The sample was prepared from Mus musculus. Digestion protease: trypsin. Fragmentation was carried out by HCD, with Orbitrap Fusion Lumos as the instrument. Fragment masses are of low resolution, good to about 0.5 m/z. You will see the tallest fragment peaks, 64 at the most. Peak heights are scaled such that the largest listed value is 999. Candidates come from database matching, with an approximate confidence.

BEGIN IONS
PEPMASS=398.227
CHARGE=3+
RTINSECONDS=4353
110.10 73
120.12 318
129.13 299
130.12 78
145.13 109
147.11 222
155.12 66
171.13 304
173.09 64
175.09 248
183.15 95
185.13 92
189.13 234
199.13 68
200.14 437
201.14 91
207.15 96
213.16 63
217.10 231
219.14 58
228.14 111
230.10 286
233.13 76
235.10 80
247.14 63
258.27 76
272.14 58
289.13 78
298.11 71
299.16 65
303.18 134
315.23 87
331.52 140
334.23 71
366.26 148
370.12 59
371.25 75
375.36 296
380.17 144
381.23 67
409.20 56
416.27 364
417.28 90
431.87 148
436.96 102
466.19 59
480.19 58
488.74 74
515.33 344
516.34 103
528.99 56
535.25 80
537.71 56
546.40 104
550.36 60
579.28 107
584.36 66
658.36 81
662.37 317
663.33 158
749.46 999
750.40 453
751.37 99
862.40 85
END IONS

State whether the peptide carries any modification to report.
No, none to report.

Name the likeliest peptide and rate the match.
TDNISFVLKR
Confidence in the match: firm

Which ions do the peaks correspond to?
120.12: Imm-F; 175.09: y(1); 189.13: a(2); 199.13: b(2)-H2O; 217.10: b(2); 258.27: y(4)^2; 303.18: y(2); 366.26: y(6)-H2O^2; 375.36: y(6)^2; 380.17: b(7)-H2O^2; 416.27: y(3); 417.28: y(3)+i; 431.87: y(7)^2; 436.96: b(8)-H2O^2; 488.74: y(8)^2; 515.33: y(4); 516.34: y(4)+i; 546.40: y(9)^2; 662.37: y(5); 663.33: y(5)+i; 749.46: y(6); 750.40: y(6)+i; 862.40: y(7) or a(8)

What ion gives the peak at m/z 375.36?
The ion y(6)^2 accounts for m/z 375.36: the last 6 residues (SFVLKR), charge 2+.

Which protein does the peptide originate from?
Tyrosine-protein kinase JAK1 (Jak1, P52332), residues 532 to 541.

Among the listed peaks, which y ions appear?
y1, y2, y3, y4, y5, y6, y7, y8 and y9.